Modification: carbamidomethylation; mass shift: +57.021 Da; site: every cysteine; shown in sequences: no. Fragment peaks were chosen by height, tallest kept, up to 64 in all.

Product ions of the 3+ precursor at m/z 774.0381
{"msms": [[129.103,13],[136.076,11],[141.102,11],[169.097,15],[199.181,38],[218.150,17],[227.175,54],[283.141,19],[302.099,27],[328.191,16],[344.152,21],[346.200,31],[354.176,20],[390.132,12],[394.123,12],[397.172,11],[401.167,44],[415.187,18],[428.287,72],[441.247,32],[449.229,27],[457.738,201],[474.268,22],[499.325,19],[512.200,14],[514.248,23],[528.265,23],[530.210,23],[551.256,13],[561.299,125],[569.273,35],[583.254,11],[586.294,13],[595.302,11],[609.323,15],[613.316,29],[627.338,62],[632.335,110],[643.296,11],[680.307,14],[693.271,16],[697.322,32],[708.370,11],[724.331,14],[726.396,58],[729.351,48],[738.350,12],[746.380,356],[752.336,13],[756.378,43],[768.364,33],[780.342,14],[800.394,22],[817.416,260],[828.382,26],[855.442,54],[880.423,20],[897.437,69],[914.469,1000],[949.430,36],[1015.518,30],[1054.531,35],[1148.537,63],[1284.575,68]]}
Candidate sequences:
1) ILVDEGVEYDDGTPANASQQAK | very high
Mods: none; Theoretical neutral mass: 2319.0866 Da; Source protein: Cytochrome c domain-containing protein (PPAR00522_LOCUS13016, A0A7S0V9L0); Residues: 231-252; Order not shown by the fragments: V3-G6, V7-E8, Y9-G12, A21-K22
Explained peaks: 129.10: y1-H2O; 136.08: imm(Y); 141.10: PA-CO internal; 169.10: PA internal; 199.18: a2; 218.15: y2; 227.18: b2; 283.14: PAN internal; 302.10: DEG internal; 354.18: PANA internal; 394.12: YDD internal; 401.17: VDEG internal; 449.23: y9-NH3(2+); 457.74: y9(2+); 474.27: y4; 528.27: y11-NH3(2+); 561.30: y5; 609.32: b6-H2O; 627.34: b6; 632.34: y6; 724.33: y14-H2O(2+); 729.35: y7-NH3; 746.38: y7; 768.36: parent-NH3(3+); 800.39: y8-NH3; 817.42: y8; 855.44: b8; 897.44: y9-NH3; 914.47: y9; 1015.52: y10; 1054.53: y11-H2O; 1284.58: y13-H2O

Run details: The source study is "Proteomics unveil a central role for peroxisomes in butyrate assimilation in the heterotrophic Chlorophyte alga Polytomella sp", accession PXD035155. The sample was sourced from Polytomella sp. SAG 198.80. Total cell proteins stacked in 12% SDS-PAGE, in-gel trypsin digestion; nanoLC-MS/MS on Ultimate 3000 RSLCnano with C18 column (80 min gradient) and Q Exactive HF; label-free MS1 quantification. Protease: trypsin. These spectra were measured on Q Exactive HF.